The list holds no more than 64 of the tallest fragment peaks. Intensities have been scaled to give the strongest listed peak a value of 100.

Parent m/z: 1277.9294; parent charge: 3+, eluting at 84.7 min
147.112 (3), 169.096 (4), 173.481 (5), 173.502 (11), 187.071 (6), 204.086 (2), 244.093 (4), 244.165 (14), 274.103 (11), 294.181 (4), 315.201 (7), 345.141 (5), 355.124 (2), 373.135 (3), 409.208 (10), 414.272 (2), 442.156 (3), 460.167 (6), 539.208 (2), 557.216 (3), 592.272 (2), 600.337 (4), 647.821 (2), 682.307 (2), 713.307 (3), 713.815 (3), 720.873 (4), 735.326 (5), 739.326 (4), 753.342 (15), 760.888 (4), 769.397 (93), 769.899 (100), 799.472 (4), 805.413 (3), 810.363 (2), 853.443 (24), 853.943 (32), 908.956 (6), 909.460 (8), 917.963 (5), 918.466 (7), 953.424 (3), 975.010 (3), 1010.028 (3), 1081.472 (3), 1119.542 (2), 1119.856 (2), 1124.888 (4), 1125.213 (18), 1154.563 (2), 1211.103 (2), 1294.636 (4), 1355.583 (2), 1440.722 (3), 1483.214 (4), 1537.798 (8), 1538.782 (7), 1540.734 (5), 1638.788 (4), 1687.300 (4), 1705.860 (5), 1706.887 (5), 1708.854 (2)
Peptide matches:
  GEGESPPVN(+0.98)GTDEAAGATGDAIEPAPPSQEAEAKGEVAPK [fairly high]
Monoisotopic mass: 3830.7606 Da; Backbone bonds with an ion: 17 of 39; From protein: MARCKS-related protein (Marcksl1, P28667); Species: Mus musculus; Precursor neutral mass: 3830.766 Da
Peak assignments:
147.112 3 y1
169.096 4 internal-PA
173.481 5 ?
173.502 11 ?
187.071 6 b2
204.086 2 ?
244.093 4 b3
244.165 14 y2
274.103 11 internal-GES
294.181 4 internal-PPV
315.201 7 y3
345.141 5 a4
355.124 2 b4-H2O
373.135 3 b4
409.208 10 internal-PPVN(+0.98)
414.272 2 y4
442.156 3 b5-H2O
460.167 6 b5
539.208 2 b6-H2O
557.216 3 b6
592.272 2 ?
600.337 4 y6
647.821 2 ?
682.307 2 ?
713.307 3 ?
713.815 3 ?
720.873 4 y14++
735.326 5 b8-H2O
739.326 4 ?
753.342 15 b8
760.888 4 y15-NH3++
769.397 93 y15++
769.899 100 y15++ isotope
799.472 4 y8
805.413 3 ?
810.363 2 ?
853.443 24 y17++
853.943 32 y17++ isotope
908.956 6 y18-H2O++
909.460 8 y18-NH3++
917.963 5 y18++
918.466 7 y18++ isotope
953.424 3 ?
975.010 3 ?
1010.028 3 y20++
1081.472 3 ?
1119.542 2 ?
1119.856 2 ?
1124.888 4 ?
1125.213 18 ?
1154.563 2 ?
1211.103 2 ?
1294.636 4 ?
1355.583 2 ?
1440.722 3 y14
1483.214 4 ?
1537.798 8 y15
1538.782 7 ?
1540.734 5 ?
1638.788 4 ?
1687.300 4 ?
1705.860 5 y17
1706.887 5 ?
1708.854 2 ?

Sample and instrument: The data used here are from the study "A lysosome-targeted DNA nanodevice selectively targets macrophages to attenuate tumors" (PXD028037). Organism of origin: Mus musculus. The peptides result from digestion with trypsin. Peptides were fragmented with HCD and the spectra were recorded on Orbitrap Fusion Lumos.